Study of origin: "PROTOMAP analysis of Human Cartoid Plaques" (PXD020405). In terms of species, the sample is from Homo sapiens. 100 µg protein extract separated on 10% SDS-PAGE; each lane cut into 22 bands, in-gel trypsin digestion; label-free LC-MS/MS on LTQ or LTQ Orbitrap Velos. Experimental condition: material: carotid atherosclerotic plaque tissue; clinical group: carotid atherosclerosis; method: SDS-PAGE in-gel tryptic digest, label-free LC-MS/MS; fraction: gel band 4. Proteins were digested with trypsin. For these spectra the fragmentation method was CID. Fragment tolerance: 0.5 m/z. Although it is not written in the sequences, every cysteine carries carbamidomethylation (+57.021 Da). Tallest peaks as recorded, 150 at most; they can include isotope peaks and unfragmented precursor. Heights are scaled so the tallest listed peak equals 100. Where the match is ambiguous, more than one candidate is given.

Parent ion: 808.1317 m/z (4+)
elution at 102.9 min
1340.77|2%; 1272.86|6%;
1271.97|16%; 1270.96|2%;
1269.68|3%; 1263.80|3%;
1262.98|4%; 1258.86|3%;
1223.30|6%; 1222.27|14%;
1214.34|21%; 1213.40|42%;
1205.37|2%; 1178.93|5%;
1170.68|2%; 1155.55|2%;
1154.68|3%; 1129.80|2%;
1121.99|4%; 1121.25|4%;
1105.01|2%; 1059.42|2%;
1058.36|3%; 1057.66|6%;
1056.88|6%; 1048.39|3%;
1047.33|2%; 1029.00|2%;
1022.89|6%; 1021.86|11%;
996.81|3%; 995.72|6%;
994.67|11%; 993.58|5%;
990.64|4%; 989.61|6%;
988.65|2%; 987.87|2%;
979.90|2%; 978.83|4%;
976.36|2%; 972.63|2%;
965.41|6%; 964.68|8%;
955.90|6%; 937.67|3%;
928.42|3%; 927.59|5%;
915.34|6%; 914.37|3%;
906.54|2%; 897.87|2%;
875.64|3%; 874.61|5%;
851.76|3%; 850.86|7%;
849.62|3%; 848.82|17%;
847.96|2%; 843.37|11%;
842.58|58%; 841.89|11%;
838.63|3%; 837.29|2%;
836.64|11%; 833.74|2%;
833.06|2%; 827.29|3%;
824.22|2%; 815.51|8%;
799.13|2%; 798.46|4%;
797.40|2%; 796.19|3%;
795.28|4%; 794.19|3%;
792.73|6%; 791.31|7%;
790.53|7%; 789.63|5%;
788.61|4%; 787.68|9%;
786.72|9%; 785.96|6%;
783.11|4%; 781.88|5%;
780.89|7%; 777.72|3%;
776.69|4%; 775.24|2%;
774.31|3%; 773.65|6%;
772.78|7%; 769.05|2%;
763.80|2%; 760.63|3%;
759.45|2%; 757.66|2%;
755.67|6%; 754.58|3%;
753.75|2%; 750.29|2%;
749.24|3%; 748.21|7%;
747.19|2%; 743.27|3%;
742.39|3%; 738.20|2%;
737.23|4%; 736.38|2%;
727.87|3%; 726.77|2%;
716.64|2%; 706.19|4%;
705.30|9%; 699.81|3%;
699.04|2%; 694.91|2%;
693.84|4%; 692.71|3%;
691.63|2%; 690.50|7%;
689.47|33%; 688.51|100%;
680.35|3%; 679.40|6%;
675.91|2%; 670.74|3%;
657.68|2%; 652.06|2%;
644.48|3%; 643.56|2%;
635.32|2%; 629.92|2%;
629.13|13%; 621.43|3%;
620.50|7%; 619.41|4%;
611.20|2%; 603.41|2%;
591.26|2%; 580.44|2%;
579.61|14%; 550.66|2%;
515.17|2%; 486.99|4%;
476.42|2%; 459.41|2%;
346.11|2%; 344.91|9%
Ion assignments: 591.26 [y5], 688.51 [y6 +P], 344.91 [y6 2+], 579.61 [b10 2+], 629.13 [b11 2+ +V], 1021.86 [b18 2+], 1222.27 [b22 2+], 1271.97 [b23 2+ +V], 841.89 [b15-H2O 2+], 1213.40 [b22-H2O 2+], 689.47 [y6 M+1]
Peptide candidates:
1. QKQ[+0.9840]EEESLGQVTDQVEVNAQNSVPDEEAK (35%)
2. Q[+0.9840]KQEEESLGQVTDQVEVNAQNSVPDEEAK (25%)
3. QKQEEESLGQVTDQVEVNAQN[+0.9840]SVPDEEAK (10%)
4. QKQEEESLGQ[+0.9840]VTDQVEVNAQNSVPDEEAK (10%)
Positional isomers that this scan does not fully resolve.
Precursor neutral mass: 3228.498 Da